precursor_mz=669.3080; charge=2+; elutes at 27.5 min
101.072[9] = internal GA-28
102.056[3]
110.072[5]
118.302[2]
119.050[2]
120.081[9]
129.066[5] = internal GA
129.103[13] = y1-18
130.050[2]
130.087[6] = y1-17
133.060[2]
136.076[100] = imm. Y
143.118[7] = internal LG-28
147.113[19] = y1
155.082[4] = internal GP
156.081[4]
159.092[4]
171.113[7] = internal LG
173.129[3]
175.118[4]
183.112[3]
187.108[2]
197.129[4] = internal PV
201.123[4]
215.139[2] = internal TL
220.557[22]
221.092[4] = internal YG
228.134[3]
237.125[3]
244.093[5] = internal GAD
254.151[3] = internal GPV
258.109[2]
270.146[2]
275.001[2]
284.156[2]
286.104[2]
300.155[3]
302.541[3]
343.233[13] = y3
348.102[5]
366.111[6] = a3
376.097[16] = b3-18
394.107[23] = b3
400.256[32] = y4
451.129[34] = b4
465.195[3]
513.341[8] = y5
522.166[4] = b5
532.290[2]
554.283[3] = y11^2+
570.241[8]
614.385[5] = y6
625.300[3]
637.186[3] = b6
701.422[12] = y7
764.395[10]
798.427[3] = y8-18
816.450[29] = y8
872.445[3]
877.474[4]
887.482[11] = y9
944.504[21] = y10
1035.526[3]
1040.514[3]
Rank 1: C[Pyro-carbamidomethyl]SYGADSTLGPVK [moderate]
Neutral mass: 1336.601 Da

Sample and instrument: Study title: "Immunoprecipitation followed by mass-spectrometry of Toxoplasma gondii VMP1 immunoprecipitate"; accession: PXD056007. Species: Toxoplasma gondii RH. Recorded for this sample: strain: RH TIR1; material: tachyzoites grown in human foreskin fibroblasts; genotype: parental (RHTIR1); treatment: no auxin (IAA); time: 48 h post-infection; extract: anti-HA immunoprecipitate. Digestion of the proteins employed trypsin. Fragmentation was carried out by HCD, with Q Exactive HF as the instrument.